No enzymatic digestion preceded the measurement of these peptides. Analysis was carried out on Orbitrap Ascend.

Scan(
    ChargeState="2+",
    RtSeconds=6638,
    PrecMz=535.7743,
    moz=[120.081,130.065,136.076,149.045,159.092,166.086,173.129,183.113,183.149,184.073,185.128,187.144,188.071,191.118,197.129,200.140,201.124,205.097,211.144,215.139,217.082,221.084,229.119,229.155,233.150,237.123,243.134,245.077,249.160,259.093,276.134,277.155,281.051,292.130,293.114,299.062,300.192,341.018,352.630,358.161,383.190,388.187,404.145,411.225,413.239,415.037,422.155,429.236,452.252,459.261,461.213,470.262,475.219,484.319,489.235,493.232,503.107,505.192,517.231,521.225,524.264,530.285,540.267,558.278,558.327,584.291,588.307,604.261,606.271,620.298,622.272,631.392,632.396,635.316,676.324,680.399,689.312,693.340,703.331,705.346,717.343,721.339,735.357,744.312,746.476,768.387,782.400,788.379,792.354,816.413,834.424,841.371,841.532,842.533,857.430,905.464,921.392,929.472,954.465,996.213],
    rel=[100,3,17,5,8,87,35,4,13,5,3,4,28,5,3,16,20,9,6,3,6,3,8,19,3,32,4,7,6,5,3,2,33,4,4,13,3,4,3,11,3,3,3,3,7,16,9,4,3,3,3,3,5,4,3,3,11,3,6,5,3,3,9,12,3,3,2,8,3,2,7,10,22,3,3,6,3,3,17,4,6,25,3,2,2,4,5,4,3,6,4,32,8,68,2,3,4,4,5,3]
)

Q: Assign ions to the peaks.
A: 166.09 = y1, 237.12 = y2, 201.12 = b2, 300.19 = b3, 429.24 = b4, 558.28 = b5, 721.34 = b6, 834.42 = b7, 905.46 = b8, 183.11 = b2-H2O, 411.23 = b4-H2O, 540.27 = b5-H2O, 703.33 = b6-H2O, 816.41 = b7-H2O, 173.13 = a2, 530.29 = a5, 358.16 = internal VEE, 404.15 = internal EEY-H2O, 422.16 = internal EEY, 521.23 = internal VEEY, 120.08 = imm. F, 136.08 = imm. Y

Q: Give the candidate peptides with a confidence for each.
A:
- TVVEEYLAF, 0.99

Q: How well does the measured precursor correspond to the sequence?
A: Referenced to the computed m/z of 535.7739, the error is +0.8 ppm.